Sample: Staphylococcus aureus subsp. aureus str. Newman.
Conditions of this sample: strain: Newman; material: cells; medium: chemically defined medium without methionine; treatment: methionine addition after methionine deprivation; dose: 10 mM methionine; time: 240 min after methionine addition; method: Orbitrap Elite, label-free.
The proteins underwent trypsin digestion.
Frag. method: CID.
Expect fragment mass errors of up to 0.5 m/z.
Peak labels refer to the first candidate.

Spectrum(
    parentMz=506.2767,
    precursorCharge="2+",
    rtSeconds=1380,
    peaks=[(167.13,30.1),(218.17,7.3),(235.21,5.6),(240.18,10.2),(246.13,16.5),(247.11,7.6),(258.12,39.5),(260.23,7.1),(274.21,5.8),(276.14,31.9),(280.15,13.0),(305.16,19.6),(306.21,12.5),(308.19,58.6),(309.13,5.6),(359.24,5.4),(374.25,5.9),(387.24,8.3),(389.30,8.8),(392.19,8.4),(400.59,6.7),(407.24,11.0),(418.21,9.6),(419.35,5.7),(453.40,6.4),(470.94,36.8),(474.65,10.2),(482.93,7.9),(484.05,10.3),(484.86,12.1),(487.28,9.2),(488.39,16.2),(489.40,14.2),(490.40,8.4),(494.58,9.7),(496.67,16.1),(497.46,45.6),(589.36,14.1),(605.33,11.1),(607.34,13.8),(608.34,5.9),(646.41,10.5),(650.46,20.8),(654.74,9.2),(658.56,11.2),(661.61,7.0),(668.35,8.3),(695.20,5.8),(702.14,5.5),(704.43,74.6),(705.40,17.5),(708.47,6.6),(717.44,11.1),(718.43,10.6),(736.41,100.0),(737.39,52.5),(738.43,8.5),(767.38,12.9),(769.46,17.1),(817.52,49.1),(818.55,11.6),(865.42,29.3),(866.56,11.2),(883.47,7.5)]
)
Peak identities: 276.14 (y2+ +EK), 605.33 (y5+ +TVE), 704.43 (y6+ +V), 817.52 (y7+ +L), 308.19 (b2+ +H(cam)L), 407.24 (b3+ +V), 607.34 (b5+ +TV), 736.41 (b6+ +E), 865.42 (b7+ +E), 258.12 (y2-H2O+), 387.24 (y3-H2O+), 487.28 (y4-NH3+), 389.30 (b3-H2O+), 589.36 (b5-H2O+), 167.13 (a1+), 280.15 (a2+), 708.47 (a6+), 497.46 (precursor-H2O++), 608.34 (b5+ isotope), 705.40 (y6+ isotope), 737.39 (b6+ isotope), 818.55 (y7+ isotope), 866.56 (b7+ isotope)
Proposed peptides:
#1 H(cam)LVTVEEK	0.50
#2 (cam)-HLVTVEEK	0.35
Measured neutral mass: 1010.539 Da